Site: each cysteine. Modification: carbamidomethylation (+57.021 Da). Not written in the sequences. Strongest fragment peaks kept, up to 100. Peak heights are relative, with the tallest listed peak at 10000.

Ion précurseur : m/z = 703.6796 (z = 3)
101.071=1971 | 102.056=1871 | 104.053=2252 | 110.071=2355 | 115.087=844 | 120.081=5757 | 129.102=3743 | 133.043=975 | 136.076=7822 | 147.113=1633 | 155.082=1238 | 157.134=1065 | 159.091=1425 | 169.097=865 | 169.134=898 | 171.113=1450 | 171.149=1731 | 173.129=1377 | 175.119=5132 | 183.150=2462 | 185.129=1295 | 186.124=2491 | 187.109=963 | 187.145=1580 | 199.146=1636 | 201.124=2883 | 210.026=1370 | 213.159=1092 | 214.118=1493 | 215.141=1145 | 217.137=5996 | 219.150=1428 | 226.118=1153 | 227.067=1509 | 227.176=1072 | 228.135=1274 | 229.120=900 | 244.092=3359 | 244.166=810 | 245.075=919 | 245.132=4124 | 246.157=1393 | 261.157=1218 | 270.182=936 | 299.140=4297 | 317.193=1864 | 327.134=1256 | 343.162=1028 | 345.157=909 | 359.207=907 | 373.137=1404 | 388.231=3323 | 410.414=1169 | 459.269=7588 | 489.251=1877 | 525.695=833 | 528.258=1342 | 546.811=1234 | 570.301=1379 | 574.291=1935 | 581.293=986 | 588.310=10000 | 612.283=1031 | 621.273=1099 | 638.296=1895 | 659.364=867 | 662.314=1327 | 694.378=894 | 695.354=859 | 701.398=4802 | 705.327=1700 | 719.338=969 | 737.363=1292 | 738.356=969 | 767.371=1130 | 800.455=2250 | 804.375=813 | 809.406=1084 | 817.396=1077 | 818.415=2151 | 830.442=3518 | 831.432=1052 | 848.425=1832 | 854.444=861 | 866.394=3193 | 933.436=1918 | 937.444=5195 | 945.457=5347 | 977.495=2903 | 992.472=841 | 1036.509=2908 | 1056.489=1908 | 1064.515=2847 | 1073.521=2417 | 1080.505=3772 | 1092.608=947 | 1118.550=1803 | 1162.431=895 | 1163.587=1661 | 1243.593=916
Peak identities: y1 = 175.119; y2 = 246.157; y3 = 317.193; y4 = 388.231; y5 = 459.269; y6 = 588.310; y7 = 701.398; y8 = 830.442; y9 = 945.457; y10 = 1073.521; b5 = 638.296; b6 = 737.363; b7 = 866.394; b8 = 937.444; b9 = 1036.509; y6-H2O = 570.301; y10-NH3 = 1056.489; y10-H2O^2 = 528.258; b5-NH3 = 621.273; int(AAA) = 214.118; int(NVE) = 343.162; int(QDE) = 373.137; imm(Q) = 101.071; imm(E) = 102.056; imm(M) = 104.053; imm(Y) = 136.076
Leading candidate: KTMYNVEAVQDELEAAAAR
Assignment confidence: very strong, 99%
Other possibilities: none found
Calculated monoisotopic mass: 2108.0208 Da
Share of listed intensity explained: 41%
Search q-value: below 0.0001
Order not fixed by the main ion series: K1-N5

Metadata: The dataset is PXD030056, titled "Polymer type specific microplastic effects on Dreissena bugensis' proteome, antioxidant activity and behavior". In terms of species, the sample is from Dreissena rostriformis bugensis. Proteolysis was carried out with trypsin. Tandem mass spectra were obtained on Q Exactive HF-X.